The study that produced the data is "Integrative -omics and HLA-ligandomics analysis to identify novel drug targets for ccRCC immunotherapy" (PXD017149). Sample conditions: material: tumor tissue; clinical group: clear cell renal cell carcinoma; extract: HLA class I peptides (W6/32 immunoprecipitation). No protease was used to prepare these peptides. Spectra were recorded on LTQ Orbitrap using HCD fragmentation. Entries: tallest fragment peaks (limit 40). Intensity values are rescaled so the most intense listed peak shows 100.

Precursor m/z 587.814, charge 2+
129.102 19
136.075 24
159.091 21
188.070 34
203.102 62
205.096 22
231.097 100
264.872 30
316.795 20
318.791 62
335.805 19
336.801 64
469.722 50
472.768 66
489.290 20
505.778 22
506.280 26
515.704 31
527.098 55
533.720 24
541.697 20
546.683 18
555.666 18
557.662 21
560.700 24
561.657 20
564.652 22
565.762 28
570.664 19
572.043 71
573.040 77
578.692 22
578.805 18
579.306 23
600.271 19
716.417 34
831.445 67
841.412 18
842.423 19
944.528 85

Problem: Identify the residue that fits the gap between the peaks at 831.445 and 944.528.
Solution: The residue mass of leucine or isoleucine (L/I) is 113.084, which matches the gap of 113.083.

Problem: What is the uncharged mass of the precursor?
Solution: 1173.613 Da, obtained as 2 × (m/z − 1.00728).

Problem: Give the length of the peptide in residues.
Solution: 9 residues long.

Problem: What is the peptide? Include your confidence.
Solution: TELDQVRKW (very strong)

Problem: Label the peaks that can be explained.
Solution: imm. W 159.09, a2 203.10, y1 205.10, b2 231.10, y7++ 472.77, y3 489.29, parent-H2O++ 578.81, parent-H2O++ isotope 579.31, y5 716.42, y6 831.45, y7 944.53

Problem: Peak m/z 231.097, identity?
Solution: The ion b2 accounts for m/z 231.097: the first 2 residues (TE), charge 1+.

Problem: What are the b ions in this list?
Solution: b2.

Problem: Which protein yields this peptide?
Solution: Eukaryotic translation initiation factor 3 subunit M (EIF3M, Q7L2H7), residues 142 to 150.

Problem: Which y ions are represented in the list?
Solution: y1, y3, y5, y6 and y7.